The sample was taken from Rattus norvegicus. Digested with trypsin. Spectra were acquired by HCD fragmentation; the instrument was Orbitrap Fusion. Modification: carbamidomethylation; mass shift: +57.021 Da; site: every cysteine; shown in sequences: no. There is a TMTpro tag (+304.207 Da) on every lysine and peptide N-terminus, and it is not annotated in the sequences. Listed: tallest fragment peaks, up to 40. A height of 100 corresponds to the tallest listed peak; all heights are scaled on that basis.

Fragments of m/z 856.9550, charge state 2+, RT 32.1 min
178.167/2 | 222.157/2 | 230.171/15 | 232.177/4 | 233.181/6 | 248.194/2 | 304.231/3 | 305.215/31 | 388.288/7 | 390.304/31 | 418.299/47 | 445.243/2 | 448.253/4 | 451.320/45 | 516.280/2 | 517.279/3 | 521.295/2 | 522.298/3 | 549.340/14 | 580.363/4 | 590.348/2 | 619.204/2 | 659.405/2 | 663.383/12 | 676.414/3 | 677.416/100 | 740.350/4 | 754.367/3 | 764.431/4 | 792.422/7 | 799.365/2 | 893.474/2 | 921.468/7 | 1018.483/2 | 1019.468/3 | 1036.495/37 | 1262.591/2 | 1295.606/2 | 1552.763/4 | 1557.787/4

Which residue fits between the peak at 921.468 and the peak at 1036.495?
Gap 115.027: aspartate (D), residue mass 115.027.

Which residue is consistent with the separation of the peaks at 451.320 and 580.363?
Gap: 129.043 | Match: glutamate (E) | Residue mass: 129.043

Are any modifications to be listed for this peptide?
No, none to report.

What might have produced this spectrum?
IMNEEDPEK (prob. 0.99)

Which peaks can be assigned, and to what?
677.416 y3; 418.299 b1; 451.320 y1; 1036.495 b6; 305.215 cleaved tag; 390.304 a1; 549.340 b2; 663.383 b3; 921.468 b5; 792.422 b4; 580.363 y2; 764.431 a4; 1019.468 b6-NH3; 659.405 y3-H2O; 893.474 a5; 1295.606 y8; 1262.591 b8; 1018.483 b6-H2O